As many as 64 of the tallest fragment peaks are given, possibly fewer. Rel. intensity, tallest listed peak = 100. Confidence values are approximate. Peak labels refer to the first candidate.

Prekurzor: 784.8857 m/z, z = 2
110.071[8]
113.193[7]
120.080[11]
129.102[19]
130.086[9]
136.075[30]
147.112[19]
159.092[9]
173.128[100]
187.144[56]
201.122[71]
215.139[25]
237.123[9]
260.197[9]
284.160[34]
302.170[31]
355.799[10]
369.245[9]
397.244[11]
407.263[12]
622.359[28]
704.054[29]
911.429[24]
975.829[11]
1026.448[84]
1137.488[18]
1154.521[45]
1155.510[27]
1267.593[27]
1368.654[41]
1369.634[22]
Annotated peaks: y1 at 147.112, y2 at 260.197, y3 at 407.263, y5 at 622.359, y7 at 911.429, y8 at 1026.448, y9 at 1154.521, y10 at 1267.593, y11 at 1368.654, b2 at 201.122, b3 at 302.170, y1-H2O at 129.102, y1-NH3 at 130.086, y9-NH3 at 1137.488, b3-H2O at 284.160, b4-H2O at 397.244, a2 at 173.128, int TL-CO at 187.144, int TL at 215.139, immonium F at 120.080
Candidate peptides:
1) TVTLQDC[+57.0215]ESQFLK 0.99
Mods: carbamidomethylation on C7
Molecular formula: C67H109N17O24S
Mass error: +1.0 ppm
Bonds covered: 9 of 12
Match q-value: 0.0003

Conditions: This sample is of Flavobacterium johnsoniae origin. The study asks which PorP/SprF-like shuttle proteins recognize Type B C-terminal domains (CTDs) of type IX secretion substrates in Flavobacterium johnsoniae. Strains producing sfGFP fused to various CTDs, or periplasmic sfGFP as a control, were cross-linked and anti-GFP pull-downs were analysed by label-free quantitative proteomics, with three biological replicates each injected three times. Sample conditions: strain: CJ1827 (streptomycin-resistant derivative of ATCC 17061); material: cell lysate; medium: Casitone Yeast Extract (CYE); extract: anti-GFP co-immunoprecipitation after DSSO cross-linking. Digestion was done with trypsin. MS instrument: Q Exactive Plus. The software merged each recognised isotope cluster into one peak at charge 1.